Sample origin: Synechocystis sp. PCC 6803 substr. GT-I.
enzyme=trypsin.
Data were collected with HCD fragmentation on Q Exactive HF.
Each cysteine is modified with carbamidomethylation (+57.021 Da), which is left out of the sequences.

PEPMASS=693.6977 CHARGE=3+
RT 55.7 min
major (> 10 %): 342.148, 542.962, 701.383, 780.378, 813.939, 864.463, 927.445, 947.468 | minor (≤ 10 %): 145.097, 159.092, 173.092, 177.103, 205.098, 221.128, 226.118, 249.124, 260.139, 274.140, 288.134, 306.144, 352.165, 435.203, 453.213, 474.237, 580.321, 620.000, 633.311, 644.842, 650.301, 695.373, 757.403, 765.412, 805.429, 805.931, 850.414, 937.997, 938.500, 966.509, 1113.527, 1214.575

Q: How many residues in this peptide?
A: The peptide is 19 residues long.

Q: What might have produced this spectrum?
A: FGFTPQLEAFLATGNRPGR
Chance of being right: 0.99
Alternative assignments: none in contention

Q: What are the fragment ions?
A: 145.097 [int. AT-28] | 173.092 [int. AT] | 177.103 [a2] | 205.098 [b2] | 221.128 [int. FT-28] | 226.118 [int. PQ] | 249.124 [int. FT] | 288.134 [int. GFT-18] | 306.144 [int. GFT] | 352.165 [b3] | 435.203 [b4-18] | 453.213 [b4] | 474.237 [int. FTPQ] | 580.321 [y11(2+)] | 644.842 [y12(2+)] | 701.383 [y13(2+)] | 757.403 [y7] | 765.412 [y14(2+)] | 805.429 [y15-17(2+)] | 805.931 [y15-17(2+) 13C] | 813.939 [y15(2+)] | 864.463 [y16(2+)] | 937.997 [y17(2+)] | 938.500 [y17(2+) 13C] | 966.509 [y18(2+)]